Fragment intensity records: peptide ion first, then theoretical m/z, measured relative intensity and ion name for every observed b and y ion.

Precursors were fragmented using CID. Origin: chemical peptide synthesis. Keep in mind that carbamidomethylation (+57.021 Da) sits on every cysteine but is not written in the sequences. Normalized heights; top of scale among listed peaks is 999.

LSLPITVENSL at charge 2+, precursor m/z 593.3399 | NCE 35
201.123, 20 [b2]
219.134, 20 [y2]
314.207, 40 [b3]
333.177, 130 [y3]
411.260, 50 [b4]
462.219, 999 [y4]
524.344, 539 [b5]
561.288, 360 [y5]
625.392, 200 [b6]
662.336, 719 [y6]
724.460, 779 [b7]
775.420, 80 [y7]
853.503, 180 [b8]
872.472, 210 [y8]
967.546, 30 [b9]
1054.578, 370 [b10]
1072.589, 20 [y10]

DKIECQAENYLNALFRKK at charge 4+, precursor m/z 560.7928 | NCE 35
243.632, 20 [b4++]
244.129, 60 [b2]
323.647, 50 [b5++]
357.213, 50 [b3]
384.901, 10 [y9+++]
387.676, 140 [b6++]
423.195, 300 [b7++]
431.309, 20 [y3]
438.774, 60 [y7++]
465.930, 40 [y11+++]
486.256, 140 [b4]
487.716, 180 [b8++]
489.609, 110 [y12+++]
495.316, 370 [y8++]
532.295, 90 [y13+++]
544.737, 110 [b9++]
576.848, 200 [y9++]
585.638, 250 [y14+++]
626.269, 110 [b10++]
628.653, 50 [y15+++]
633.870, 989 [y10++]
646.286, 60 [b5]
655.988, 20 [b16+++]
666.347, 200 [y16+++]
682.811, 10 [b11++]
691.461, 40 [y5]
698.391, 999 [y11++]
709.046, 10 [y17+++]
733.909, 699 [y12++]
739.833, 20 [b12++]
774.345, 100 [b6]
775.351, 50 [b13++]
797.939, 90 [y13++]
845.382, 100 [b7]
974.425, 30 [b8]
1088.468, 10 [b9]

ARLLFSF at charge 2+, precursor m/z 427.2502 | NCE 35
166.086, 559 [y1]
228.146, 90 [b2]
253.118, 739 [y2]
341.230, 30 [b3]
344.711, 100 [b6++]
391.732, 10 [y6++]
400.187, 559 [y3]
454.314, 659 [b4]
513.271, 40 [y4]
601.382, 839 [b5]
626.355, 110 [y5]
688.414, 999 [b6]

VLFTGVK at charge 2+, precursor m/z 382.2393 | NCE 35
213.160, 310 [b2]
303.203, 10 [y3]
332.705, 10 [y6++]
360.228, 30 [b3]
404.250, 30 [y4]
551.319, 999 [y5]
664.403, 80 [y6]

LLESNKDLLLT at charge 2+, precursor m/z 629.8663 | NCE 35
227.175, 40 [b2]
233.150, 70 [y2]
356.218, 20 [b3]
443.250, 20 [b4]
457.253, 20 [b8++]
459.318, 20 [y4]
513.795, 360 [b9++]
516.782, 30 [y9++]
557.293, 120 [b5]
570.337, 999 [b10++]
573.324, 50 [y10++]
574.345, 20 [y5]
685.388, 40 [b6]
702.440, 20 [y6]
800.415, 30 [b7]
816.483, 20 [y7]
903.515, 40 [y8]
913.499, 110 [b8]
1026.583, 529 [b9]
1032.557, 70 [y9]
1139.667, 40 [b10]

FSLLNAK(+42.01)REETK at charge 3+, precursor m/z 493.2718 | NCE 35
235.108, 90 [b2]
248.160, 30 [y2]
331.677, 10 [y5++]
348.192, 10 [b3]
416.730, 10 [y6++]
452.248, 20 [y7++]
461.276, 20 [b4]
509.270, 140 [y8++]
565.812, 330 [y9++]
615.828, 50 [b10++]
622.354, 999 [y10++]
662.347, 10 [y5]
665.870, 470 [y11++]

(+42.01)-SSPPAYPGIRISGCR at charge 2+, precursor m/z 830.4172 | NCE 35
314.135, 30 [b3]
335.150, 20 [y2]
392.171, 10 [y3]
411.187, 100 [b4]
431.240, 10 [y7++]
479.203, 60 [y4]
482.225, 60 [b5]
508.277, 120 [y9++]
534.777, 40 [b10++]
589.809, 110 [y10++]
591.319, 10 [b11++]
592.287, 130 [y5]
625.327, 30 [y11++]
645.288, 30 [b6]
673.854, 80 [y12++]
722.380, 999 [y13++]
748.388, 40 [y6]
765.896, 170 [y14++]
799.362, 20 [b8]
861.472, 10 [y7]
918.494, 20 [y8]
1015.547, 130 [y9]
1068.547, 80 [b10]
1178.610, 30 [y10]
1181.631, 30 [b11]
1268.663, 30 [b12]
1325.685, 20 [b13]
1346.700, 30 [y12]
1485.715, 80 [b14]

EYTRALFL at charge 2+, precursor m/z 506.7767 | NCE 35
279.170, 999 [y2]
293.113, 27 [b2]
392.254, 40 [y3]
441.229, 226 [b7++]
442.255, 120 [y7++]
463.292, 40 [y4]
550.262, 13 [b4]
619.393, 27 [y5]
621.299, 13 [b5]
720.440, 93 [y6]
734.383, 320 [b6]
881.452, 120 [b7]

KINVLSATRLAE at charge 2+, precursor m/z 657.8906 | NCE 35
219.098, 10 [y2]
242.186, 40 [b2]
356.229, 40 [b3]
414.253, 40 [b8++]
430.745, 40 [y8++]
455.298, 140 [b4]
480.280, 20 [y9++]
488.283, 80 [y4]
492.303, 120 [b9++]
537.301, 20 [y10++]
548.846, 160 [b10++]
568.382, 310 [b5]
584.364, 420 [b11++]
589.330, 210 [y5]
593.843, 110 [y11++]
726.451, 80 [b7]
747.400, 999 [y7]
827.499, 40 [b8]
860.484, 769 [y8]
959.552, 200 [y9]
983.600, 40 [b9]
1073.595, 599 [y10]
1167.721, 20 [b11]
1186.679, 280 [y11]